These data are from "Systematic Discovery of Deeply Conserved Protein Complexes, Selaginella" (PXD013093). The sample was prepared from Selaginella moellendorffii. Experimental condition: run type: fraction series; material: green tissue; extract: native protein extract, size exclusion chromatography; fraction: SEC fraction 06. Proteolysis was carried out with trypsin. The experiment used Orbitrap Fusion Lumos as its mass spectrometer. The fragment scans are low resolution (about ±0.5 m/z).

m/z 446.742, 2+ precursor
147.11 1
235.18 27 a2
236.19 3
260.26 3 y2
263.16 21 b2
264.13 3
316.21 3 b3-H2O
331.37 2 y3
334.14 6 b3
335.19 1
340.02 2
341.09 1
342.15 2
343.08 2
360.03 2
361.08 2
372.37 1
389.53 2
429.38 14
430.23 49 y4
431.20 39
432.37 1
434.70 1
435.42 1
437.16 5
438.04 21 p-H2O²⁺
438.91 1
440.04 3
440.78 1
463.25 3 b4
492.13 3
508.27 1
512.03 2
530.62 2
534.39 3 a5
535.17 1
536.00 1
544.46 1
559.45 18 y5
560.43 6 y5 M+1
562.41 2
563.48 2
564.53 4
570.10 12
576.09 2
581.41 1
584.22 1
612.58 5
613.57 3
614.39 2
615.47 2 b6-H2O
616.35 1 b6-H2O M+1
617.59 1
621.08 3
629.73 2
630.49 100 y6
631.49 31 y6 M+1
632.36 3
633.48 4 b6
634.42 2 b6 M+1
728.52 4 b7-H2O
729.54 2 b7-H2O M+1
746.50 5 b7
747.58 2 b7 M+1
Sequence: DFAEVALK
Conf.: high, 99%
Also possible: nothing close
Modifications: none
Elemental formula: C41H65N9O13
Backbone bonds with an ion: 6 of 7
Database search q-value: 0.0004
Measured neutral mass: 891.469 Da